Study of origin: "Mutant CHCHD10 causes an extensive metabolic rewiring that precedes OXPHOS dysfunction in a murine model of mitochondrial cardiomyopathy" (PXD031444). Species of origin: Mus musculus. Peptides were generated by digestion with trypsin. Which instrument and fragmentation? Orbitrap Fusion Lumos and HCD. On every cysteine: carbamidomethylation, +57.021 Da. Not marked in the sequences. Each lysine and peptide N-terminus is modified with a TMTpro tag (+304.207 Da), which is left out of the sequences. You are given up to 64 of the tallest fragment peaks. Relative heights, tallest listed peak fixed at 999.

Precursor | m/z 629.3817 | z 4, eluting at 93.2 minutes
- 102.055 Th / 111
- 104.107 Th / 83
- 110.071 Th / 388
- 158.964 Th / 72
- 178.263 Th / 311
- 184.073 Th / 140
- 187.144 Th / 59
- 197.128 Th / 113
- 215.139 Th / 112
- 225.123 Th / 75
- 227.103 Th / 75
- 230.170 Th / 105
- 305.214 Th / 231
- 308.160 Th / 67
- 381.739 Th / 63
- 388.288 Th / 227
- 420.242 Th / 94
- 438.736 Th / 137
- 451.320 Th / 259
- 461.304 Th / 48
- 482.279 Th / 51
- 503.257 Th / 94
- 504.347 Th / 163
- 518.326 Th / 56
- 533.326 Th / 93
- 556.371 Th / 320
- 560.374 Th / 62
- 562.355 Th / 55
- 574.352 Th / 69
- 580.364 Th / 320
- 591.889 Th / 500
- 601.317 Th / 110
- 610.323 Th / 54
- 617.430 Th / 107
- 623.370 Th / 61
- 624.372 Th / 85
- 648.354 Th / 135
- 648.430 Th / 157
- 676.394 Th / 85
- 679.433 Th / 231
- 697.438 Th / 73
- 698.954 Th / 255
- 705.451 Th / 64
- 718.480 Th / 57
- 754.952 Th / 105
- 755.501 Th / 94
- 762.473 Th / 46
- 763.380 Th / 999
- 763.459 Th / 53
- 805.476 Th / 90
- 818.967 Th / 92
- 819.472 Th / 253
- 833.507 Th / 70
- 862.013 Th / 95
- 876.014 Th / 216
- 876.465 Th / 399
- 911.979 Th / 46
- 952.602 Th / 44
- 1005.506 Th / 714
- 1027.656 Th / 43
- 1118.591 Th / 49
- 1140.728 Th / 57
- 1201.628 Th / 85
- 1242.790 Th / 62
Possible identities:
1) DIDDLELTLAKVEK [90%]
Calculated mass: 2513.4774 Da; Mass error: +8.1 ppm; Intensity explained: 59%; Measured neutral mass: 2513.498 Da; Residues whose order the peaks leave open: none
Annotated peaks: imm. E at 102.055, int(LT-CO) at 187.144, int(LT-H2O) at 197.128, int(LT) at 215.139, cleaved tag at 305.214, b1+ at 420.242, y1+ at 451.320, int(AK) at 504.347, b2+ at 533.326, y4++ at 556.371, y2-H2O+ at 562.355, y2+ at 580.364, y5++ at 591.889, int(LAK) at 617.430, b3+ at 648.354, y6++ at 648.430, y3+ at 679.433, y7++ at 698.954, int(TLAK) at 718.480, y8++ at 755.501, b4+ at 763.380, b5+ at 876.465, b6+ at 1005.506, b7+ at 1118.591, b8-H2O+ at 1201.628